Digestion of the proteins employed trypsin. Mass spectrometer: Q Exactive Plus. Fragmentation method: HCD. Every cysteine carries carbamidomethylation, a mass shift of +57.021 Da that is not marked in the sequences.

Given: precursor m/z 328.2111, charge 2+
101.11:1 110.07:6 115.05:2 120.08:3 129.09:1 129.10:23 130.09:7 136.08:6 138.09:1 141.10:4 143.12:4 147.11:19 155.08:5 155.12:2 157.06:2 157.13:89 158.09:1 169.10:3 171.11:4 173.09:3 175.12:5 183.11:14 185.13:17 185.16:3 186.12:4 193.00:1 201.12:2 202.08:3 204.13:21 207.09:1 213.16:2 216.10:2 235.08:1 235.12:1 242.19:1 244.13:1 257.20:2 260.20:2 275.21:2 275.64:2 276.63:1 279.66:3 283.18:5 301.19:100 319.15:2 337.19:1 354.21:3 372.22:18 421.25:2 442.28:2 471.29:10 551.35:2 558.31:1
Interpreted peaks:
147.11,y1
204.13,y2
301.19,y3
372.22,y4
471.29,y5
185.13,b2
129.10,y1-H2O
130.09,y1-NH3
186.12,y2-H2O
283.18,y3-H2O
354.21,y4-H2O
157.13,a2
141.10,internal AP-CO
143.12,internal VA-CO
155.08,internal PG
169.10,internal AP
171.11,internal VA
185.16,internal LV-CO
213.16,internal LV
101.11,K immonium
Best candidate: ALVAPGK
Estimated probability: 95%
Modifications: none; Monoisotopic mass: 654.4065 Da; Precursor error: +1.8 ppm; Intensity explained: 81%; Precursor neutral mass: 654.408 Da